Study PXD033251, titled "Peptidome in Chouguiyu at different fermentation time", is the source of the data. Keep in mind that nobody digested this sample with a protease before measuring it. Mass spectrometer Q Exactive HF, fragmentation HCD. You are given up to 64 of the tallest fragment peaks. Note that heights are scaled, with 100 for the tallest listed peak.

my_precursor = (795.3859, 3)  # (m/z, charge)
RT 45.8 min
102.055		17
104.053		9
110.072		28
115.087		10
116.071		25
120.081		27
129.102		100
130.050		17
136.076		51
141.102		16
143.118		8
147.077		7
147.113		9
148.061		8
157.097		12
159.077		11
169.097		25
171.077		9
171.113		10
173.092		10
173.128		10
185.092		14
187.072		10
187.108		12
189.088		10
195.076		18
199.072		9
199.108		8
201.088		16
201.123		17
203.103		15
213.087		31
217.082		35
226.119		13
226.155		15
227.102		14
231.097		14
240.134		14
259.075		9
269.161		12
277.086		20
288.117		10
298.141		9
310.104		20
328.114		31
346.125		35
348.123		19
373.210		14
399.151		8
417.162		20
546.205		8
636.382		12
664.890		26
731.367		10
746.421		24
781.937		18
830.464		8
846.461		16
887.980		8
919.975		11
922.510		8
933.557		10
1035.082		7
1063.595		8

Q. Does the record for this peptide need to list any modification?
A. Yes. Reportable: acetylation on the N-terminus and oxidation on M6.

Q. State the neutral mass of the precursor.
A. 2383.136 Da, obtained as 3 × (m/z − 1.00728).

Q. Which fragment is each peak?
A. 147.113: y1 +K, 373.210: y3 +PE, 187.108: y3(2+), 933.557: y7, 636.382: y11(2+), 664.890: y12(2+) +G, 746.421: y13(2+) +Y, 781.937: y14(2+) +A, 846.461: y15(2+) +E, 919.975: y16(2+) +M[Oxidation], 130.050: b1 +[Acetyl]-S, 231.097: b2 +T, 346.125: b3 +D, 417.162: b4 +A, 546.205: b5 +E, 129.102: y1-H2O, 887.980: y16-CH4SO(2+), 213.087: b2-H2O, 328.114: b3-H2O, 399.151: b4-H2O, 102.055: a1, 203.103: a2, 226.119: int(GPA), 240.134: int(PAA), 348.123: int(AEM[Oxidation]), 104.053: imm. M, 136.076: imm. Y

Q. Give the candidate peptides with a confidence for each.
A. [Acetyl]-STDAEM[Oxidation]EAYGPAAVYLRKPEK
Reliability: almost certain

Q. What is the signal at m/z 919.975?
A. m/z: 919.975 | Ion: y16(2+) | Description: the last 16 residues (MEAYGPAAVYLRKPEK), charge 2+